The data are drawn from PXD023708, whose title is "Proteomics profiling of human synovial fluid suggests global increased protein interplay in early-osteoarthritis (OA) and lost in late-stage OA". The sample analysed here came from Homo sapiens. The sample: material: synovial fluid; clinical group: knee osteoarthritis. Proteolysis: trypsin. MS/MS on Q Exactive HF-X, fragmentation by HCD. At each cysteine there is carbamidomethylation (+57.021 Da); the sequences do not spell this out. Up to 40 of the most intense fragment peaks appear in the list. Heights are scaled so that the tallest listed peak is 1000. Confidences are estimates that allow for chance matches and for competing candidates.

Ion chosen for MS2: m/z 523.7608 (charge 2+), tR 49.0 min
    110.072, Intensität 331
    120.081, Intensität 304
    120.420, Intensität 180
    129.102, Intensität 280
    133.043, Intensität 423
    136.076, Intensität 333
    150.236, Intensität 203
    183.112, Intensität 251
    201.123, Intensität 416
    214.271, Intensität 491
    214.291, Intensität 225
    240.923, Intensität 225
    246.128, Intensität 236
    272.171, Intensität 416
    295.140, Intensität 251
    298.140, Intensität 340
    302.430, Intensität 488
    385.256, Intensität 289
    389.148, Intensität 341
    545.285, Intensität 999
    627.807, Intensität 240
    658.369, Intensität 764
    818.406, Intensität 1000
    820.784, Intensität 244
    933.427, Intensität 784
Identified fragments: [(272.17, "y2"), (385.26, "y3"), (545.29, "y4"), (658.37, "y5"), (818.41, "y6"), (933.43, "y7"), (389.15, "b3"), (201.12, "a2"), (133.04, "Imm-C(cam)")]
Potential peptides:
#1 LDCLCIPR - near certain, 99%
Modified residues: only the fixed ones
Monoisotopic mass: 1045.5049 Da
Error: +2.1 ppm
Backbone bonds with an ion: 6 of 7
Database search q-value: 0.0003
Neutral mass: 1045.507 Da
Cleavage: one end was not made by the enzyme